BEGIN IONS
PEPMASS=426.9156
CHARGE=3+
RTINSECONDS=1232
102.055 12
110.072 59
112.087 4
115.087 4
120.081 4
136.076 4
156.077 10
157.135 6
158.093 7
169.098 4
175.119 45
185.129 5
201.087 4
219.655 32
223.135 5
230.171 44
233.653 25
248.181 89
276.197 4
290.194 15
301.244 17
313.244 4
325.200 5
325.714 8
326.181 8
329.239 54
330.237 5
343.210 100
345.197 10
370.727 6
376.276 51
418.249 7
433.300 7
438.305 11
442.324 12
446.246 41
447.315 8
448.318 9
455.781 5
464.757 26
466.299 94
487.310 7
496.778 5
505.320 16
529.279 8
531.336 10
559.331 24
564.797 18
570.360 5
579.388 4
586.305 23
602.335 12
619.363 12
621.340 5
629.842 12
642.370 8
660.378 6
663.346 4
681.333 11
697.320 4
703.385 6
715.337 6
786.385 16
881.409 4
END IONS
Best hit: (tmt)-DTLTNEK(tmt)
How sure: near certain
Mods: a TMT 6/10/11-plex tag on the N-terminus and a TMT 6/10/11-plex tag on K7
Calculated mass: 1277.7233 Da
Intensity explained: 24%
Cleavages seen: 6 of 6
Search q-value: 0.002
Protein: Calcyclin-binding protein (Cacybp, Q6AYK6)
Residues: 29-35
Peak assignments: 102.055 -> imm(E), 230.171 -> whole tag, 345.197 -> b1, 376.276 -> y1, 418.249 -> a2, 446.246 -> b2, 487.310 -> y2-H2O, 505.320 -> y2, 531.336 -> a3, 559.331 -> b3, 602.335 -> y3-NH3, 619.363 -> y3, 642.370 -> b4-H2O, 660.378 -> b4, 703.385 -> y4-NH3

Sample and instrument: In terms of species, the sample is from Rattus norvegicus. Sample details: material: adenohypophysis; multiplexed conditions: negative control and GnRH (gonadorelin) treated. Digestion: trypsin. Fragmentation was carried out by HCD, with Q Exactive HF as the instrument.